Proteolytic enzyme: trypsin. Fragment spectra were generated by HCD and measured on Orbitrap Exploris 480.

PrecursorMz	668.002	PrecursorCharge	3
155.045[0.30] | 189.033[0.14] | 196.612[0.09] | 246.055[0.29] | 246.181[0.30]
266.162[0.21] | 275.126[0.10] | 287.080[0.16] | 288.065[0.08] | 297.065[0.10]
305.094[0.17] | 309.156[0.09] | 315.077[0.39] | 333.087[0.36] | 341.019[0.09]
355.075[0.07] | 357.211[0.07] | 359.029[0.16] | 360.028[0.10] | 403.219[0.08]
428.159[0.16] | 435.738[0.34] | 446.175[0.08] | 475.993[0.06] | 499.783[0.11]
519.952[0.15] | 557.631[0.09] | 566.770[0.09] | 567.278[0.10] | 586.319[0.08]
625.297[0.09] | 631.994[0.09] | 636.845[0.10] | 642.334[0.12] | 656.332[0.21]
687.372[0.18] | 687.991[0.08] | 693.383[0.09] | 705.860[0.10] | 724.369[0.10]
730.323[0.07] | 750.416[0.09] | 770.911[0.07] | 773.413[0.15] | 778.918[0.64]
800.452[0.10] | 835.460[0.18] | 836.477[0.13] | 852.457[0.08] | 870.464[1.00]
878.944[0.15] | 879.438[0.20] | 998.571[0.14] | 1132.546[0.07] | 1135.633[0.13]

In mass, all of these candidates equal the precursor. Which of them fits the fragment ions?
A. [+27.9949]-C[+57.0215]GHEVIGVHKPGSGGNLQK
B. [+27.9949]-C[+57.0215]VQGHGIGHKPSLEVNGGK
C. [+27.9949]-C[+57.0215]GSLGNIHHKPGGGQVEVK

C, peptide [+27.9949]-C[+57.0215]GSLGNIHHKPGGGQVEVK. b and y ion matches: 2 for A, 1 for B and 19 for C.

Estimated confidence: probable, 90%
Fragment matches: {"b_1": 189.033, "b_2": 246.055, "y_2": 246.181, "int(HK)": 266.162, "int(HH)": 275.126, "a_3": 305.094, "b_3-H2O": 315.077, "b_3": 333.087, "y_3-H2O": 357.211, "int(HHK)": 403.219, "b_4-H2O": 428.159, "y_9^2": 435.738, "b_4": 446.175, "y_10^2": 499.783, "b_10^2": 566.770, "y_17^3": 586.319, "y_12^2": 636.845, "y_6-NH3": 642.334, "y_13^2": 693.383, "b_7": 730.323, "y_14^2": 750.416, "y_8": 773.413, "y_15^2": 778.918, "y_16^2": 835.460, "y_9-H2O": 852.457, "y_9": 870.464, "y_10": 998.571, "b_10": 1132.546, "y_11": 1135.633}